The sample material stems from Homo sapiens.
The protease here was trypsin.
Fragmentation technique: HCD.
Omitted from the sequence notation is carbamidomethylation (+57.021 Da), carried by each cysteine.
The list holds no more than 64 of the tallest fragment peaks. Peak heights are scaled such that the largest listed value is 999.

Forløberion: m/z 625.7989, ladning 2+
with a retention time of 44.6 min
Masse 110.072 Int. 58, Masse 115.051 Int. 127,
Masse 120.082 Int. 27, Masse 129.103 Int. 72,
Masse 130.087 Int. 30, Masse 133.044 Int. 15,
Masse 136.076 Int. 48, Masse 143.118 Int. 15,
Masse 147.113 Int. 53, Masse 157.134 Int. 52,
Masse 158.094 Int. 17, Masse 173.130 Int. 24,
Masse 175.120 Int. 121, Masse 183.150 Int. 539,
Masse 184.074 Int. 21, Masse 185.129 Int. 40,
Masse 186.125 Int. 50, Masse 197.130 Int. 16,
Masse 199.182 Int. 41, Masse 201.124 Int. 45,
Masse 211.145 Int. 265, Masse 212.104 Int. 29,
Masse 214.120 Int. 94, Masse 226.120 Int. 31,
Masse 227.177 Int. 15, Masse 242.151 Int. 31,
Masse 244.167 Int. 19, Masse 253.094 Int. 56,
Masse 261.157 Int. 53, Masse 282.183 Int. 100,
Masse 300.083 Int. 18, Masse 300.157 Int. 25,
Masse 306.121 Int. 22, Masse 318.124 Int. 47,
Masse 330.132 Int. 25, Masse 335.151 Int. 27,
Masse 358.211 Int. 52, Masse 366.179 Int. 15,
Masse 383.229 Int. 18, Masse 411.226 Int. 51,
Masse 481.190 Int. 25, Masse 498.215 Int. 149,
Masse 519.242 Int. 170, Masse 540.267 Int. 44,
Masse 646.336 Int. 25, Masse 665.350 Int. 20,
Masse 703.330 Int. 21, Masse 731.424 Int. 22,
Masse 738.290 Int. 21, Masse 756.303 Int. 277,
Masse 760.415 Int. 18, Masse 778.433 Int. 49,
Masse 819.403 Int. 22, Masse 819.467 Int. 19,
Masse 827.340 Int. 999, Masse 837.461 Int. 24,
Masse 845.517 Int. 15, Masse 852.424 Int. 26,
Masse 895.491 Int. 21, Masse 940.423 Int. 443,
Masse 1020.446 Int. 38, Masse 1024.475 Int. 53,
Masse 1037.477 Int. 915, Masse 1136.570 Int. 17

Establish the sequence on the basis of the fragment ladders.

The precursor at m/z 625.7989 with charge 2+ has a neutral mass of 1249.583 Da.

Beginning at water plus a proton (19.018), read the y ions from the C-terminus:
y1 175.120: +156.102 = R
y2 335.151: +160.031 = C(+57.02)
y3 498.215: +163.064 = Y
y5 756.303: +258.088 = tentatively E + E
y6 827.340: +71.037 = A
y7 940.423: +113.083 = L/I
y8 1037.477: +97.054 = P
Whole peptide (MH+) minus the last y ion: 213.11 = a gap, perhaps G + R, or N + V

b series from the N-terminal end, starting value H+ (1.007):
b? 115.051: +114.044 = tentatively N, or G + G
b? 214.120: +99.069 = V

Reading, N- to C-terminus: (114.044 Da)VPLA(258.088 Da)YCR (unresolved stretches are given as masses). I and L are not distinguished.

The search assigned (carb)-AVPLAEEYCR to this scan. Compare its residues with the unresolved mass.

(carb)-A accounts for the 114.044 gap (calc. 114.043).
EE accounts for the 258.088 gap (calc. 258.085).
Calculated mass 1249.576 Da; observed 1249.583 Da.

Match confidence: firm, 99%
What each peak is:
- b1, 115.051
- imm C(cam), 133.044
- imm Y, 136.076
- LA-28 internal, 157.134
- y1-17, 158.094
- y1, 175.120
- PL-28 internal, 183.150
- LA internal, 185.129
- a2, 186.125
- VP internal, 197.130
- PL internal, 211.145
- b2, 214.120
- PLA internal, 282.183
- y2-17, 318.124
- AEE internal, 330.132
- y2, 335.151
- PLAE internal, 411.226
- y3-17, 481.190
- y3, 498.215
- y8^2, 519.242
- PLAEE internal, 540.267
- PLAEEY internal, 703.330
- y5-18, 738.290
- y5, 756.303
- y6, 827.340
- y7, 940.423
- y8-17, 1020.446
- y8, 1037.477